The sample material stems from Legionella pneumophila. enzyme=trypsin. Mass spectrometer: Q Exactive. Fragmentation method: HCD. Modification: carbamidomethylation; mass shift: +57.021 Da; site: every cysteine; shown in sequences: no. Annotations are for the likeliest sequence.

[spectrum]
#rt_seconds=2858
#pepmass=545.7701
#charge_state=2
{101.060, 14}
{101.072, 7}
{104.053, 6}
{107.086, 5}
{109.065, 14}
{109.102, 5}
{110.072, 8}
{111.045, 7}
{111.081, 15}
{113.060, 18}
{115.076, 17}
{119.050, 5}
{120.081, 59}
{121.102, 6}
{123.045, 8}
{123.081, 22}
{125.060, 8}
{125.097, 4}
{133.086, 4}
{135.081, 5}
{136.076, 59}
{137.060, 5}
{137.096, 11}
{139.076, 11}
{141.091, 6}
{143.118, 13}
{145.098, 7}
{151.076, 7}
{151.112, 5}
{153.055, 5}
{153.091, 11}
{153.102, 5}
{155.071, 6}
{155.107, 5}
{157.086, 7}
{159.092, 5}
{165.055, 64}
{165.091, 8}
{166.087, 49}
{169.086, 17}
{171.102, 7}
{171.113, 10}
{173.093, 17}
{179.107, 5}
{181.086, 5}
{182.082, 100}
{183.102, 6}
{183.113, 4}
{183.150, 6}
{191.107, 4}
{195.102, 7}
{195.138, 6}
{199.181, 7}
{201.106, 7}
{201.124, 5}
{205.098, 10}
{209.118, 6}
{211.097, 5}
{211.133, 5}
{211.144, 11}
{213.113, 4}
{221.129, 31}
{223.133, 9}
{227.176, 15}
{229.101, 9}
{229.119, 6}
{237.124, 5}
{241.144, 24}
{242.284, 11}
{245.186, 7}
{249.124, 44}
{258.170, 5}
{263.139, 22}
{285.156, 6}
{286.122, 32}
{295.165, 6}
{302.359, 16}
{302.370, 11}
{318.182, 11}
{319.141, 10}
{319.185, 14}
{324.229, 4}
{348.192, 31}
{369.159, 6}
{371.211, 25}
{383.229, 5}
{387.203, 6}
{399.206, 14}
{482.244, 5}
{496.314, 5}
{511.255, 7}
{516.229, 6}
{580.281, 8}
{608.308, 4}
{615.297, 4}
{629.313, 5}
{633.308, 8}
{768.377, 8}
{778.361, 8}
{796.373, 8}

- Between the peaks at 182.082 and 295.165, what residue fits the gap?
  The residue mass of leucine or isoleucine (L/I) is 113.084, which matches the gap of 113.083.

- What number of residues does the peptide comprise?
  Residues: 9.

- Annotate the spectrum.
  182.082 is y(1) +Y, 295.165 is y(2) +I, 580.281 is y(5) +PMG, 249.124 is b(2) +TF, 348.192 is b(3) +V, 511.255 is b(4) +Y, 608.308 is b(5) +P, 796.373 is b(7) +MG, 778.361 is b(7)-H2O, 221.129 is a(2), 768.377 is a(7), 286.122 is internal PMG, 399.206 is internal PMGI, 104.053 is imm M, 120.081 is imm F, 136.076 is imm Y

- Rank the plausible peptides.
  TFVYPMGIY - confident, 99%